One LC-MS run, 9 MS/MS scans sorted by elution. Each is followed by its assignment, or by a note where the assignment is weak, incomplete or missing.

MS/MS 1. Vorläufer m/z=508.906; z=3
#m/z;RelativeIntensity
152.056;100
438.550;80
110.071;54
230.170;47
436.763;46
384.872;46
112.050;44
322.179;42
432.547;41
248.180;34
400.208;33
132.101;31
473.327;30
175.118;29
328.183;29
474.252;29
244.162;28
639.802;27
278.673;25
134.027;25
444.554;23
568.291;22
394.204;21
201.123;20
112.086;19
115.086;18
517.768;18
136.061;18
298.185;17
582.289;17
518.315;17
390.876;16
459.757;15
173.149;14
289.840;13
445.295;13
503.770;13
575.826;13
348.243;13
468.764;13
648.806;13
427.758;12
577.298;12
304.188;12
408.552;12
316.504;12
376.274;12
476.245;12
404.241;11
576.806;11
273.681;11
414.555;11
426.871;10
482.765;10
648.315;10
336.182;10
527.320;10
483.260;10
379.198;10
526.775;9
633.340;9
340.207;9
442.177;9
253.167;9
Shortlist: {"[TMT6plex]-TRS[Phospho]HRDSEDI": "50%", "[TMT6plex]-T[Phospho]RSHRDSEDI": "20%", "[TMT6plex]-TRSHRDS[Phospho]EDI": "15%"}
The fragments leave the site open.
Source protein: Proliferation marker protein Ki-67 (MKI67, P46013)
Fragment assignments, taking the likeliest candidate: 110.071 [H immonium]; 112.086 [R-NH3 immonium]; 132.101 [y1]; 230.170 [whole tag]; 244.162 [b2^2]; 278.673 [b3-H3PO4^2]; 476.245 [precursor-H3PO4^3]; 482.765 [b6-H3PO4^2]; 639.802 [b8^2]; 648.315 [b9-H3PO4^2]

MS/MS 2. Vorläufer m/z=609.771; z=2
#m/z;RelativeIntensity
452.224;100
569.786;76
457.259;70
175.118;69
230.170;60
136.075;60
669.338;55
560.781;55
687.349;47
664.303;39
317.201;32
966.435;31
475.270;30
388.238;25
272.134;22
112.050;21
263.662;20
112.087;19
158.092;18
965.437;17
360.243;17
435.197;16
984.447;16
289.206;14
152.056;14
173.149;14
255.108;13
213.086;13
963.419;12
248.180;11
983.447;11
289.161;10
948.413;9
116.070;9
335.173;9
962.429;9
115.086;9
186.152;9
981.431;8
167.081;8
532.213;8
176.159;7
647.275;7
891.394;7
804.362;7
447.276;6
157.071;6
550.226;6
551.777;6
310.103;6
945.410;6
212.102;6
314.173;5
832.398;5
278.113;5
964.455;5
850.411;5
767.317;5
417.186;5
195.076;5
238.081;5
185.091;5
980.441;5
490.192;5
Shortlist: {"[TMT6plex]-SAS[Phospho]PDYNR": "99%"}
Monoisotopic mass: 1217.5281 Da | Bonds covered: 6 of 7 | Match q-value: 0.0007 | Source protein: E3 ubiquitin-protein ligase TRIP12 (TRIP12, Q14669)
Fragment assignments: 112.087 [R-NH3 immonium]; 136.075 [Y immonium]; 158.092 [y1-NH3]; 175.118 [y1]; 185.091 [int. PD-CO]; 213.086 [int. PD]; 230.170 [whole tag]; 272.134 [y2-NH3]; 278.113 [int. YN]; 289.161 [y2]; 289.206 [a1]; 317.201 [b1]; 360.243 [a2]; 388.238 [b2]; 435.197 [y3-NH3]; 452.224 [y3]; 457.259 [b3-H3PO4]; 490.192 [int. PDYN]; 550.226 [y4-NH3]; 560.781 [precursor-H3PO4^2]; 647.275 [y5-NH3]; 664.303 [y5]; 669.338 [b5-H3PO4]; 767.317 [b5]; 804.362 [y7-H3PO4]; 832.398 [b6-H3PO4]

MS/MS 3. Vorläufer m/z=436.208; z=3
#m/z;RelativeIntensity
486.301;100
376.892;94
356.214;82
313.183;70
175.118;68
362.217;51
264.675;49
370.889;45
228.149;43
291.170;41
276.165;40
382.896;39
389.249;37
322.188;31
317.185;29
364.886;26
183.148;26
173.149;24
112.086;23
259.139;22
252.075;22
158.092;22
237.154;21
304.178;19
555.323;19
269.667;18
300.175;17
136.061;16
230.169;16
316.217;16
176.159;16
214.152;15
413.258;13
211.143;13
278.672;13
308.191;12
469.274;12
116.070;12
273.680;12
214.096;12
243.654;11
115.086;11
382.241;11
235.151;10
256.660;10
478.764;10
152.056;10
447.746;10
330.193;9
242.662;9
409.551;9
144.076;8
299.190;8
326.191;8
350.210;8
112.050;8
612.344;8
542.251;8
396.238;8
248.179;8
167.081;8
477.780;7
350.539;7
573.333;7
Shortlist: {"[TMT6plex]-S[Phospho]RTS[Phospho]PITR": "85%", "[TMT6plex]-SRT[Phospho]S[Phospho]PITR": "10%", "[TMT6plex]-S[Phospho]RT[Phospho]SPITR": "5%"}
The fragments leave the site open.
Monoisotopic mass: 1305.6046 Da | Bonds covered: 4 of 7 | Source protein: Serine/arginine repetitive matrix protein 2 (SRRM2, Q9UQ35)
Fragment assignments, taking the likeliest candidate: 112.086 [R-NH3 immonium]; 158.092 [y1-NH3]; 175.118 [y1]; 228.149 [b2-H3PO4^2]; 230.169 [whole tag]; 243.654 [y4^2]; 259.139 [y2-NH3]; 276.165 [y2]; 278.672 [b3-H3PO4^2]; 389.249 [y3]; 469.274 [y4-NH3]; 486.301 [y4]; 555.323 [y5-H3PO4]

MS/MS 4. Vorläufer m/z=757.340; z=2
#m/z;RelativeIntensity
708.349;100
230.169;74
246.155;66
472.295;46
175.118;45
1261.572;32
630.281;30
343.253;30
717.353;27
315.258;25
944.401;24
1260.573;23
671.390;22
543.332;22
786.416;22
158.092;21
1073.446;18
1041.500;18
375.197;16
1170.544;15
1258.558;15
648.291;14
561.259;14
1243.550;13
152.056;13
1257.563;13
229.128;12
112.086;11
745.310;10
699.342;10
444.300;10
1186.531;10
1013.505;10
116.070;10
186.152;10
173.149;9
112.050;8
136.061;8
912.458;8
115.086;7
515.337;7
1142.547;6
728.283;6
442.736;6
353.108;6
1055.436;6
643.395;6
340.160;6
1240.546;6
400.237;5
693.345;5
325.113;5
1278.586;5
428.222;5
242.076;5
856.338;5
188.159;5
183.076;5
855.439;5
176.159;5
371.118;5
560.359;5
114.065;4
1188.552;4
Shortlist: {"[TMT6plex]-LEAQDS[Phospho]GEEAR": "99%"}
Monoisotopic mass: 1512.6660 Da | Bonds covered: 9 of 10 | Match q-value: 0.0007 | Source protein: Protein ELYS (AHCTF1, Q8WYP5)
Fragment assignments: 112.086 [R-NH3 immonium]; 158.092 [y1-NH3]; 175.118 [y1]; 229.128 [y2-NH3]; 230.169 [whole tag]; 246.155 [y2]; 315.258 [a1]; 343.253 [b1]; 375.197 [y3]; 444.300 [a2]; 472.295 [b2]; 515.337 [a3]; 543.332 [b3]; 561.259 [y5]; 630.281 [y6-H3PO4]; 643.395 [a4]; 671.390 [b4]; 708.349 [precursor-H3PO4^2]; 745.310 [y7-H3PO4]; 786.416 [b5]; 855.439 [b6-H3PO4]; 912.458 [b7-H3PO4]; 944.401 [y9-H3PO4]; 1041.500 [b8-H3PO4]; 1073.446 [y10-H3PO4]; 1170.544 [b9-H3PO4]

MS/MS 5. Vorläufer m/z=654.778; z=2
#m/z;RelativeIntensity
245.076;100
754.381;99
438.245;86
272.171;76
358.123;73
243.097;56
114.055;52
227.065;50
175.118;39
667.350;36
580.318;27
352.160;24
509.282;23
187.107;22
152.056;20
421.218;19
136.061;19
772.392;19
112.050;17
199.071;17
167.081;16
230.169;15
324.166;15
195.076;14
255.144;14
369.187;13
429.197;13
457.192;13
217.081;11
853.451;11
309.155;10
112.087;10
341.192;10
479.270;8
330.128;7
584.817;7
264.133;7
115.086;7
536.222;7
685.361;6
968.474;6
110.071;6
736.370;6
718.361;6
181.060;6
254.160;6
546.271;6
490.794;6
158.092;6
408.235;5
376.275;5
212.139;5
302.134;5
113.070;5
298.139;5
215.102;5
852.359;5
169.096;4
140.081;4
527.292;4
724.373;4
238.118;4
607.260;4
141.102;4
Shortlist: {"[Acetyl]-AEDVSSAAPS[Phospho]PR": "99%"}
Monoisotopic mass: 1307.5395 Da | Bonds covered: 8 of 11 | Source protein: Telomeric repeat-binding factor 1 (TERF1, P54274)
Fragment assignments: 112.087 [R-NH3 immonium]; 114.055 [b1]; 141.102 [int. AP-CO]; 158.092 [y1-NH3]; 169.096 [int. AP]; 175.118 [y1]; 187.107 [int. VS]; 215.102 [a2]; 217.081 [int. ED-CO]; 227.065 [int. ED-H2O]; 243.097 [b2]; 245.076 [int. ED]; 254.160 [y2-H2O]; 255.144 [y2-NH3]; 272.171 [y2]; 302.134 [int. DVS]; 330.128 [a3]; 341.192 [y3-H3PO4]; 358.123 [b3]; 429.197 [a4]; 438.245 [y4-H3PO4]; 457.192 [b4]; 509.282 [y5-H3PO4]; 536.222 [y4]; 580.318 [y6-H3PO4]; 607.260 [y5]; 667.350 [y7-H3PO4]; 754.381 [y8-H3PO4]; 852.359 [y8]; 853.451 [y9-H3PO4]; 968.474 [y10-H3PO4]

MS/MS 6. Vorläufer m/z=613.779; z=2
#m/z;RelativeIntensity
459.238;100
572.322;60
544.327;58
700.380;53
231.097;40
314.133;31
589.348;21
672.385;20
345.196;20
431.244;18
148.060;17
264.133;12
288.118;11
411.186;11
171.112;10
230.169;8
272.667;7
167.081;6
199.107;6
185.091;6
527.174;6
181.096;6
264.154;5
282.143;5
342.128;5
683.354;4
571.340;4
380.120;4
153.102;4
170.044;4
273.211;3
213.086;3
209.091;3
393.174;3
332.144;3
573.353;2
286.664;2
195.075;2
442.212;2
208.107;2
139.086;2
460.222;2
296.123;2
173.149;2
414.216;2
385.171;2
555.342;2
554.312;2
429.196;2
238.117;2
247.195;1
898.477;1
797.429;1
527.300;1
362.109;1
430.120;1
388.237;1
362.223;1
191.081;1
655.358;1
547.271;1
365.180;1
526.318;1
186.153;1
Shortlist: {"[TMT6plex]-DNIQPTT[Phospho]E": "98%"}
Monoisotopic mass: 1225.5431 Da | Bonds covered: 7 of 7 | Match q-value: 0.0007 | Source protein: Thyroid hormone receptor-associated protein 3 (THRAP3, Q9Y2W1)
Fragment assignments: 148.060 [y1]; 171.112 [int. PT-CO]; 181.096 [int. PT-H2O]; 199.107 [int. PT]; 230.169 [whole tag]; 231.097 [y2-H3PO4]; 332.144 [y3-H3PO4]; 345.196 [b1]; 362.109 [int. PTT[Phospho]-H2O]; 380.120 [int. PTT[Phospho]]; 429.196 [y4-H3PO4]; 430.120 [y3]; 431.244 [a2]; 442.212 [b2-NH3]; 459.238 [b2]; 527.174 [y4]; 544.327 [a3]; 554.312 [b3-H2O]; 572.322 [b3]; 672.385 [a4]; 683.354 [b4-NH3]; 700.380 [b4]; 797.429 [b5]; 898.477 [b6]

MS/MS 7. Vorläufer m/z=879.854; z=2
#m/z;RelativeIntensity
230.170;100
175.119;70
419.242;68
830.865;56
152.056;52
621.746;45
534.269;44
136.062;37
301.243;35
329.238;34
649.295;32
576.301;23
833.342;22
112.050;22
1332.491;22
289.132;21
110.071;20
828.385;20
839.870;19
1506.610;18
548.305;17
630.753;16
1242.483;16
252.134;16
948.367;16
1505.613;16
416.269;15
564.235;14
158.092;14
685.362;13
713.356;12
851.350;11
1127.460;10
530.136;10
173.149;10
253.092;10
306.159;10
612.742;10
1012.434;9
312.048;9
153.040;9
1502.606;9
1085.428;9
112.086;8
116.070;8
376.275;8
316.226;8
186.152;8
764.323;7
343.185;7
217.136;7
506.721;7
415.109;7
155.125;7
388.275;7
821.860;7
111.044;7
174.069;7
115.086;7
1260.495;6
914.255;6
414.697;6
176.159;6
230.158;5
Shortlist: {"[TMT6plex]-VSC[Carbamidomethyl]HDS[Phospho]DDDIMR": "99%"}
Monoisotopic mass: 1757.6953 Da | Bonds covered: 11 of 11 | Source protein: Nucleolar protein 8 (NOL8, Q76FK4)
Fragment assignments: 110.071 [H immonium]; 112.086 [R-NH3 immonium]; 158.092 [y1-NH3]; 175.119 [y1]; 230.170 [whole tag]; 253.092 [int. HD]; 289.132 [y2-NH3]; 301.243 [a1]; 306.159 [y2]; 329.238 [b1]; 388.275 [a2]; 416.269 [b2]; 419.242 [y3]; 506.721 [b7-H3PO4^2]; 534.269 [y4]; 548.305 [a3]; 564.235 [b8-H3PO4^2]; 576.301 [b3]; 621.746 [b9-H3PO4^2]; 649.295 [y5]; 685.362 [a4]; 713.356 [b4]; 764.323 [y6]; 828.385 [b5]; 830.865 [precursor-H3PO4^2]; 833.342 [y7-H3PO4]; 948.367 [y8-H3PO4]; 1012.434 [b7-H3PO4]; 1085.428 [y9-H3PO4]; 1127.460 [b8-H3PO4]; 1242.483 [b9-H3PO4]; 1332.491 [y11-H3PO4]

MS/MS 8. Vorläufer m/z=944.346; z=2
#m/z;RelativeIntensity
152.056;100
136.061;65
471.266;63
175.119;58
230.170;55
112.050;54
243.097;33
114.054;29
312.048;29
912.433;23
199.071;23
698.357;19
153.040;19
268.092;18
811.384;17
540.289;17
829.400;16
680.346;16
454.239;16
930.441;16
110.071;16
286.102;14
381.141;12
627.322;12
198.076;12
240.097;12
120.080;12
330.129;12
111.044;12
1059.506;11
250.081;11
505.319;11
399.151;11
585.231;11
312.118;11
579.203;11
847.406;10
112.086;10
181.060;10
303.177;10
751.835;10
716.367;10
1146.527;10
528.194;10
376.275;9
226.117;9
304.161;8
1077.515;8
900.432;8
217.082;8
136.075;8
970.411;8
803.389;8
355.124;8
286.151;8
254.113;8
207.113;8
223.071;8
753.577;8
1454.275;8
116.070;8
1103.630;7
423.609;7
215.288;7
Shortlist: {"[Acetyl]-AESS[Phospho]ESFTMASS[Phospho]PAQR": "50%", "[Acetyl]-AESSES[Phospho]FTMASS[Phospho]PAQR": "40%"}
The fragments leave the site open.
Source protein: DNA replication licensing factor MCM2 (MCM2, P49736)
Fragment assignments, taking the likeliest candidate: 112.086 [R-NH3 immonium]; 114.054 [b1]; 120.080 [F immonium]; 175.119 [y1]; 243.097 [b2]; 286.151 [y2-NH3]; 303.177 [y2]; 312.118 [b3-H2O]; 330.129 [b3]; 399.151 [b4-H3PO4]; 454.239 [y4-NH3]; 471.266 [y4]; 528.194 [b5-H3PO4]; 540.289 [y5-H3PO4]; 627.322 [y6-H3PO4]; 698.357 [y7-H3PO4]; 829.400 [y8-H3PO4]; 930.441 [y9-H3PO4]; 1077.515 [y10-H3PO4]

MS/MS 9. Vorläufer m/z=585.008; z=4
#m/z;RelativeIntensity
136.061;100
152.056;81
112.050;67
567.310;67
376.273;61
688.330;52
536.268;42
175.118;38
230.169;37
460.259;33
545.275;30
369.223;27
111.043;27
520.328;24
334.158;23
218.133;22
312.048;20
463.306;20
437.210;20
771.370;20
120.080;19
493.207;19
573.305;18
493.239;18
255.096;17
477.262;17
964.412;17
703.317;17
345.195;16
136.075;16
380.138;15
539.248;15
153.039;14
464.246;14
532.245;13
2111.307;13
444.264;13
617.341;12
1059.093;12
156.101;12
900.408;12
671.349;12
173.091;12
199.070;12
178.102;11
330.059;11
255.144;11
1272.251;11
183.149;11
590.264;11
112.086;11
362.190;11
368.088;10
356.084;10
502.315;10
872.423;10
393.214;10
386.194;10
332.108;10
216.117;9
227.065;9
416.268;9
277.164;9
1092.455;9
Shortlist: {"[TMT6plex]-DVEDM[Oxidation]ELS[Phospho]DVEDDGSK[TMT6plex]": "98%"}
Monoisotopic mass: 2336.0020 Da | Bonds covered: 8 of 15 | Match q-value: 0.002 | Source protein: Regulation of nuclear pre-mRNA domain-containing protein 2 (RPRD2, Q5VT52)
Fragment assignments: 230.169 [whole tag]; 345.195 [b1]; 376.273 [y1]; 416.268 [a2]; 444.264 [b2]; 463.306 [y2]; 502.315 [y3-H2O]; 520.328 [y3]; 573.305 [b3]; 617.341 [y4-H2O]; 688.330 [b4]; 771.370 [b5-CH4SO]; 900.408 [b6-CH4SO]; 964.412 [b6]

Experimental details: The sample material stems from Homo sapiens. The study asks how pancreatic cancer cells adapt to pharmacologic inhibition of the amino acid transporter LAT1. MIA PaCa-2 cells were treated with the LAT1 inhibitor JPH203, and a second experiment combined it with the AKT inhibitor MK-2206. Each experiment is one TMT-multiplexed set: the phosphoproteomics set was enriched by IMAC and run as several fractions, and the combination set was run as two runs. For digestion, trypsin was used. Spectra from Q Exactive.